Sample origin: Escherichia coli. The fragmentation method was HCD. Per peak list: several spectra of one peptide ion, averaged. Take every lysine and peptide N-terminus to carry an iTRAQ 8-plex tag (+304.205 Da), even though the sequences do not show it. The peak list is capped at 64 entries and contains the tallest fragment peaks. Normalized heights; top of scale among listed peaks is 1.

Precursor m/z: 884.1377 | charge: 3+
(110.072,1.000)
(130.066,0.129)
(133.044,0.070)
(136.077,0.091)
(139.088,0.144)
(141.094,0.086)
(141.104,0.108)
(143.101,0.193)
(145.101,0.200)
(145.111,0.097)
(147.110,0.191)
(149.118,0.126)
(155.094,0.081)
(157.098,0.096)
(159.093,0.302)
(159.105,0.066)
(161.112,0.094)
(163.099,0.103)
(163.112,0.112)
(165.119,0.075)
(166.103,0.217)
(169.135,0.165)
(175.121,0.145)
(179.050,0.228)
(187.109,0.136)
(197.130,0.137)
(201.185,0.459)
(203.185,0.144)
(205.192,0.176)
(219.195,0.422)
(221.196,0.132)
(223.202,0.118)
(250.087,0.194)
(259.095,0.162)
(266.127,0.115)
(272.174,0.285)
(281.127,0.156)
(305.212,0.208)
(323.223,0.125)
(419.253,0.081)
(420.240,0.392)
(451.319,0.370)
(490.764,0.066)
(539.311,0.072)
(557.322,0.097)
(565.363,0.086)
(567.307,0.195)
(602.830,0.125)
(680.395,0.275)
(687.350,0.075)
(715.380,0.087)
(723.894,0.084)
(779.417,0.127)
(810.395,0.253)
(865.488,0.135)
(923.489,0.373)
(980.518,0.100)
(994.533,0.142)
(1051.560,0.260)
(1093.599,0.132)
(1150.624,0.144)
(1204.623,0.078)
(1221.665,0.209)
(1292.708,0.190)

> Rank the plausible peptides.
1) DFLWGGAVAAHQVEGGWNK 99%

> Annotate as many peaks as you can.
| m/z | ion |
|---|---|
| 110.072 | Imm-H |
| 420.240 | b1 |
| 923.489 | b5 |
| 451.319 | y1 |
| 159.093 | Imm-W |
| 680.395 | b3 |
| 1051.560 | b7 |
| 1221.665 | b9 |
| 305.212 | tag ion |
| 567.307 | b2 |
| 1292.708 | b10 |
| 1150.624 | b8 |
| 994.533 | y6 |
| 865.488 | y5 |
| 1093.599 | y7 |
| 779.417 | b12++ |
| 602.830 | y8-NH3++ |
| 266.127 | internal HQ |
| 980.518 | b6 |
| 715.380 | b11++ |
| 565.363 | y2 |
| 1204.623 | y8-NH3 |
| 539.311 | a2 |

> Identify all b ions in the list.
b1, b2, b3, b5, b6, b7, b8, b9, b10, b11 and b12.

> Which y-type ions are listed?
y1, y2, y5, y6 and y7.

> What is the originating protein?
6-phospho-beta-glucosidase BglA (bglA, Q46829), residues 11 to 29.